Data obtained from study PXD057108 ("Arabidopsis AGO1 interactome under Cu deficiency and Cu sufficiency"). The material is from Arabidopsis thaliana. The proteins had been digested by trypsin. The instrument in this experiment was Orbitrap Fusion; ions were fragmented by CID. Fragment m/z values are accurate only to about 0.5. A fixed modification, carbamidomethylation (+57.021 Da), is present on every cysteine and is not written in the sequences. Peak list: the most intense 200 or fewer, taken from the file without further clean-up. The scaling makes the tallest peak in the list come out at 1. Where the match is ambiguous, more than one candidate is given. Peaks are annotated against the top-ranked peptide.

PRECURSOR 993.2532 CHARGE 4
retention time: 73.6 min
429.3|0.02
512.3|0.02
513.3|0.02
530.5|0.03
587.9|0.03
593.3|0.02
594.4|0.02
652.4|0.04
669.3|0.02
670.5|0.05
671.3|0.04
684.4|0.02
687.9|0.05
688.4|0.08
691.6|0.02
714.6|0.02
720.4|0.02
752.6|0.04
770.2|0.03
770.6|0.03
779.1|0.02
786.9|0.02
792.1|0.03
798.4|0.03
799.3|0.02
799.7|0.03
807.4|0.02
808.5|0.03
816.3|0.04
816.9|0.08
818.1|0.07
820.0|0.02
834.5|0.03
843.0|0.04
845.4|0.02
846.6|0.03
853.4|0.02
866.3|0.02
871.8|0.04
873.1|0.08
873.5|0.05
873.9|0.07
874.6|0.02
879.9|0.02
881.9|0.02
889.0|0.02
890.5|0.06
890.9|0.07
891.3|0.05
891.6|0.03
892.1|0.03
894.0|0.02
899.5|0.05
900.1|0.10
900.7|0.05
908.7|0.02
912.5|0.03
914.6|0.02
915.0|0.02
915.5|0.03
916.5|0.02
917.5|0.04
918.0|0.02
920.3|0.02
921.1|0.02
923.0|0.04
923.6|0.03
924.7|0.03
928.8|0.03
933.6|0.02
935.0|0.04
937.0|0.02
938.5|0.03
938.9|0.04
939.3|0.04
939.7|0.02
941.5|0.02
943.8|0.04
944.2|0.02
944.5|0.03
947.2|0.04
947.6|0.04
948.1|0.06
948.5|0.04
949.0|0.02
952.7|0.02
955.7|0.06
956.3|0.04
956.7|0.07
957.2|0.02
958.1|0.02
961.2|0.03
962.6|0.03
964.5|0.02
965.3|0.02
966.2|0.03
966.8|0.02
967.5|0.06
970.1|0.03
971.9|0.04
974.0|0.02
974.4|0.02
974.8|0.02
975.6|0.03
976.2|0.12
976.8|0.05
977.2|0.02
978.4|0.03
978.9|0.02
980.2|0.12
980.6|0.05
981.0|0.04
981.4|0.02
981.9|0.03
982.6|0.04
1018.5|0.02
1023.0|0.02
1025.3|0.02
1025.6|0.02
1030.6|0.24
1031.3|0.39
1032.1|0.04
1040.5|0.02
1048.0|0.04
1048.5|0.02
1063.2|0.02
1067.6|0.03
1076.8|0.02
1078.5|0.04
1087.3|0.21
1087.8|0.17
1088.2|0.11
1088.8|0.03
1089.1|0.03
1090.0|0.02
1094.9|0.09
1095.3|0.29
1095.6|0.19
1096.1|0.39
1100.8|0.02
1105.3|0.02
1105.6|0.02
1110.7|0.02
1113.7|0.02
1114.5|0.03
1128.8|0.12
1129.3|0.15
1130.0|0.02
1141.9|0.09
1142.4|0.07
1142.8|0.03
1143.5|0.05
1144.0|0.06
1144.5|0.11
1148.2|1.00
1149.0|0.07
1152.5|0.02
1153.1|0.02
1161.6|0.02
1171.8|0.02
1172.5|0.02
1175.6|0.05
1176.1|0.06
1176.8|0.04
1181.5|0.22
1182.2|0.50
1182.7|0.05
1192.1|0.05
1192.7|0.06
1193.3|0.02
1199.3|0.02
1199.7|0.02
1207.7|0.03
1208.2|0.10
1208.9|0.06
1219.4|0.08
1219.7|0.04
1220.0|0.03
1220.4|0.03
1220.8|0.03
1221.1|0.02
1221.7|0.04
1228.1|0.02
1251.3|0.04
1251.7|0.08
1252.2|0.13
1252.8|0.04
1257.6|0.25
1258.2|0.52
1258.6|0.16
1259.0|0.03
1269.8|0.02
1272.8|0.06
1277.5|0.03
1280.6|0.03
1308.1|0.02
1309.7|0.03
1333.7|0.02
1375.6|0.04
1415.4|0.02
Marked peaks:
- y19++, 873.1
- y21++, 980.2
- y22++, 1030.6
- y23++, 1087.3
- y33+++, 1095.3
- y34+++, 1128.8
- y36+++, 1181.5
- y37+++, 1219.4
- y38+++, 1257.6
- b4, 429.3
- b7, 688.4
Candidate: TVDLTGTPDQISKAEQLITDVLQEAEAGNTAGSGGGGGRR
Probability: 90%
Formula: C163H273N51O64; Precursor mass error: +4.1 ppm; Explained intensity: 15%; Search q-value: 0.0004